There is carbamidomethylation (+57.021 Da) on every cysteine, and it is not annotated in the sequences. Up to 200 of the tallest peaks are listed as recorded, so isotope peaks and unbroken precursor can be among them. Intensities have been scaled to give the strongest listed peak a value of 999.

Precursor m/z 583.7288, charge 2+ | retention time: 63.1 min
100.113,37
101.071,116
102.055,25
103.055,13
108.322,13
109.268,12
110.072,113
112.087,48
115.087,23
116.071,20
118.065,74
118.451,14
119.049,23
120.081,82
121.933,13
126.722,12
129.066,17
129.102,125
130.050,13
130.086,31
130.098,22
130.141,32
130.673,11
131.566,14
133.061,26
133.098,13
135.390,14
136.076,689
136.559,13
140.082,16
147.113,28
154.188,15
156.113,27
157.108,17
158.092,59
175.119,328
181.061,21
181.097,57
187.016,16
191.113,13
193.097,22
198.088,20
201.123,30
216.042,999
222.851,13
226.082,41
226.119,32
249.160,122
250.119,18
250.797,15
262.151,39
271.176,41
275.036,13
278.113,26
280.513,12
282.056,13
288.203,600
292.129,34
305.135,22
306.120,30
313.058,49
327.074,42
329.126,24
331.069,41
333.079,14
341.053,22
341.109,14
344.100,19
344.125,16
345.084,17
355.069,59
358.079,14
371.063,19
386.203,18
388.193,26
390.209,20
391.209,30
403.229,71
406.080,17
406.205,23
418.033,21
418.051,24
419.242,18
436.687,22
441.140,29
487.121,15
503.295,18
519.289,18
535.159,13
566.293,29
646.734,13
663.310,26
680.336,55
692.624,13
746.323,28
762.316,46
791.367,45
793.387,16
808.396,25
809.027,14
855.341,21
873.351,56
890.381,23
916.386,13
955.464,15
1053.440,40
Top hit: Y(ph)DQNYDIR (prob. 0.99)
Mods: phosphorylation on Y1; Formula: C47H68N13O20P; Monoisotopic mass: 1165.4441 Da; Precursor error: -0.9 ppm; Explained intensity: 59%; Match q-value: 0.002
Assignments: 101.071: imm Q, 112.087: imm R-NH3, 136.076: imm Y, 157.108: y1-H2O, 158.092: y1-NH3, 175.119: y1, 216.042: a1, 250.119: int(NY-CO), 271.176: y2-NH3, 278.113: int(NY), 288.203: y2, 331.069: a2, 341.053: b2-H2O, 386.203: y3-NH3, 403.229: y3, 487.121: b3, 566.293: y4, 663.310: y5-NH3, 680.336: y5, 791.367: y6-NH3, 808.396: y6

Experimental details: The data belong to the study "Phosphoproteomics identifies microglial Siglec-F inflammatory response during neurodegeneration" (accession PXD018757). The sample was sourced from Mus musculus. Sample conditions: method: TMT labelled, phosphopeptide enrichment, LC-MS/MS; extract: phosphotyrosine enrichment. The proteins underwent trypsin digestion. MS/MS fragmentation: HCD.